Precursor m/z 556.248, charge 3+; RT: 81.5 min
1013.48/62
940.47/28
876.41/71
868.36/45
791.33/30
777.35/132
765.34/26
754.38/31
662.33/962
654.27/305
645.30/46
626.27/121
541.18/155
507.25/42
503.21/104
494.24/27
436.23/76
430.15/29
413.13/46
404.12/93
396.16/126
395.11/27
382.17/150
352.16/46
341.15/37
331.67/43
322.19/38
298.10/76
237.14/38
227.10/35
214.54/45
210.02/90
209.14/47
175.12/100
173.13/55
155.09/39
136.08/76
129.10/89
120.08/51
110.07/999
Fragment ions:
ion	m/z
immonium H	110.07
immonium F	120.08
y1	175.12
HV-CO internal	209.14
PE internal	227.10
HV internal	237.14
b2	298.10
y2	322.19
y5²⁺	331.67
PEN internal	341.15
HVD internal	352.16
b3-H2O	395.11
b6²⁺	396.16
C[Carbamidomethyl]DQ internal	404.12
b3	413.13
y3	436.23
b8²⁺	503.21
y8²⁺	507.25
b4	541.18
a5	626.27
y5-NH3	645.30
b5	654.27
y5	662.33
y12²⁺	765.34
y6	777.35
b6	791.33
y7	876.41
y8	1013.48
Best candidate: HC[Carbamidomethyl]DQLHVDPENFR
Assignment confidence: high, 99%
Alternatives: none
Modifications: carbamidomethylation on C2
Formula: C70H103N23O23S
Monoisotopic mass: 1665.7318 Da
Explained intensity: 85%
Neutral mass: 1665.722 Da

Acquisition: The specimen is from Sus scrofa domesticus. Digestion protease: trypsin. The peptide ions were fragmented by HCD; the mass spectrometer was Q Exactive HF.